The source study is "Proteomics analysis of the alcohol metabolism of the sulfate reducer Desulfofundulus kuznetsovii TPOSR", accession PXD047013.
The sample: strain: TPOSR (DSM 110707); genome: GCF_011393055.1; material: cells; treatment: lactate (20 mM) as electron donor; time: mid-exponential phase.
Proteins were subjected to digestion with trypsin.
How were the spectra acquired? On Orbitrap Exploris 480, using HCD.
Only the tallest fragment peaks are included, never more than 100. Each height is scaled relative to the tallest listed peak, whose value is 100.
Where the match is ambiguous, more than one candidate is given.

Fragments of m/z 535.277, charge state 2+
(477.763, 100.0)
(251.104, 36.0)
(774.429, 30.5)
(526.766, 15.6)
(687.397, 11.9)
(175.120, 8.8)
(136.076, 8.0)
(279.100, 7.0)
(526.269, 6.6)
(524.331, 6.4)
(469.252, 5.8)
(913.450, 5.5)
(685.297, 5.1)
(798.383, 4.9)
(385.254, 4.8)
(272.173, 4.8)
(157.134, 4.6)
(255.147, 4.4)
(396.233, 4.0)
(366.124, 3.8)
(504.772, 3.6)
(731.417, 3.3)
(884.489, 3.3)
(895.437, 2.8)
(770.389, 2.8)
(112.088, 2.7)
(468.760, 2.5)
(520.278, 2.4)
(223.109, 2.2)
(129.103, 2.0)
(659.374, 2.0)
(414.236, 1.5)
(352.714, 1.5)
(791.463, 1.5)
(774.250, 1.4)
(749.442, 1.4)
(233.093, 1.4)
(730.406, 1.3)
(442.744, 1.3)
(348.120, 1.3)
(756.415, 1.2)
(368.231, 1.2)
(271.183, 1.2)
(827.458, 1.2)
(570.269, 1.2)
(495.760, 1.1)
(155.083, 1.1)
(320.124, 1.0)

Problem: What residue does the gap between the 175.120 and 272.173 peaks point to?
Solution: The distance between the peaks is 97.053, which fits the residue mass of proline (P), 97.053.

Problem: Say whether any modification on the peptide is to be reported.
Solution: Nope.

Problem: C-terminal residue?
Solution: Arginine (R)

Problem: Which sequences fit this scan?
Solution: DYSYRLPR
ID confidence: 0.99

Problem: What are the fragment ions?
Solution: 112.088: Imm-R-NH3; 136.076: Imm-Y; 175.120: y1; 251.104: a2; 255.147: y2-NH3; 271.183: y4++; 272.173: y2; 279.100: b2; 348.120: b3-H2O; 352.714: y5++; 368.231: y3-NH3; 385.254: y3; 396.233: y6++; 468.760: y7-H2O++; 469.252: y7-NH3++; 477.763: y7++; 524.331: y4-NH3; 526.269: parent-H2O++; 526.766: parent-NH3++; 570.269: int YSYR; 685.297: b5; 687.397: y5-NH3; 770.389: a6; 774.429: y6-NH3; 791.463: y6; 798.383: b6; 895.437: b7

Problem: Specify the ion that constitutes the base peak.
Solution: m/z 477.763 is labelled y7++, which refers to the last 7 residues (YSYRLPR), charge 2+.